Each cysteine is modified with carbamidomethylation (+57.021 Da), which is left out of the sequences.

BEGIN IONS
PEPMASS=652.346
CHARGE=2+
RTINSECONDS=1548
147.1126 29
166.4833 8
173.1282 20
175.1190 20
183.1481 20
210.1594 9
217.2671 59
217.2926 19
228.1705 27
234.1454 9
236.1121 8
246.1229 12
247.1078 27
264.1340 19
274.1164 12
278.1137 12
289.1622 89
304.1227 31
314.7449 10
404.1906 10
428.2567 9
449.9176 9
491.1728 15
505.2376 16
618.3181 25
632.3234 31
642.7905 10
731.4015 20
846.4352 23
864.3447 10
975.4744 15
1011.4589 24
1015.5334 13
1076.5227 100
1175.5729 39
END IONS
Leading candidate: KVTEDLLTDNR
Confidence: confident, 99%
Formula: C54H94N16O21; Calculated mass: 1302.6779 Da; Cleavages seen: 9 of 10; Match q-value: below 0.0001; Protein's organism: Bos taurus; Neutral mass: 1302.677 Da; Order not shown by the fragments: K1-V2
What each peak is:
175.1190: y1+
289.1622: y2+
404.1906: y3+
505.2376: y4+
618.3181: y5+
731.4015: y6+
846.4352: y7+
975.4744: y8+
1076.5227: y9+
228.1705: b2+
1015.5334: b9+
210.1594: b2-H2O+

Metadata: Sample species: Bos taurus. Sample conditions: material: anterior pituitary; time: 21 weeks of age. Cleavage enzyme: trypsin. MS2 spectra: HCD, acquired on Q Exactive HF.